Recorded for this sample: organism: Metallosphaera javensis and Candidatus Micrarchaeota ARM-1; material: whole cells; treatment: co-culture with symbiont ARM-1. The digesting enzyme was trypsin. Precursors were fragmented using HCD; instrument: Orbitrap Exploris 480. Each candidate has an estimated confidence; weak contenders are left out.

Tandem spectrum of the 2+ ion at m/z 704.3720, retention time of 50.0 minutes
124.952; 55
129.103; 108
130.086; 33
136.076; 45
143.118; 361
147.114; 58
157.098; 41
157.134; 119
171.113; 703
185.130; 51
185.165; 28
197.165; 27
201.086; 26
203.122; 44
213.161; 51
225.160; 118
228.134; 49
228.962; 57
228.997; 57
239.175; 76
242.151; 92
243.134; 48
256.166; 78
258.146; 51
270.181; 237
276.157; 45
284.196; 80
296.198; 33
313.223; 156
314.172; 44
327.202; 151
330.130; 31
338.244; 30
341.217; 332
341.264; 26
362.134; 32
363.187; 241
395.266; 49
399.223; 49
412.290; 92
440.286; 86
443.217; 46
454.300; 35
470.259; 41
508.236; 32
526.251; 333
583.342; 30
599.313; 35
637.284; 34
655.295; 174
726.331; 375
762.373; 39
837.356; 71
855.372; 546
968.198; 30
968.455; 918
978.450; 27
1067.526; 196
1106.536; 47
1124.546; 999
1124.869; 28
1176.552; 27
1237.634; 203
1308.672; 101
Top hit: VAIGVLEAEYSEK
Confidence: very high, 99%
Mods: none; Elemental formula: C63H102N14O22; Calculated mass: 1406.7293 Da; Precursor mass error: +0.1 ppm; Bonds covered: 12 of 12; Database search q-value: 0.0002; Residues the ladder does not order: none
Fragment matches: {"129.103": "y1-H2O", "130.086": "y1-NH3", "136.076": "immonium Y", "143.118": "a2", "147.114": "y1", "157.098": "int GV", "157.134": "int AI-CO", "171.113": "b2", "185.130": "int AI", "185.165": "int VL-CO", "201.086": "int EA", "213.161": "int VL", "242.151": "int AIG", "243.134": "int LE", "258.146": "y2-H2O", "270.181": "int IGV", "276.157": "y2", "284.196": "b3", "313.223": "a4", "314.172": "int LEA", "330.130": "int EAE", "341.217": "b4", "363.187": "y3", "399.223": "int GVLE", "412.290": "a5", "440.286": "b5", "443.217": "int LEAE", "508.236": "y4-H2O", "526.251": "y4", "637.284": "y5-H2O", "655.295": "y5", "726.331": "y6", "837.356": "y7-H2O", "855.372": "y7", "968.455": "y8", "1067.526": "y9", "1106.536": "y10-H2O", "1124.546": "y10", "1237.634": "y11", "1308.672": "y12"}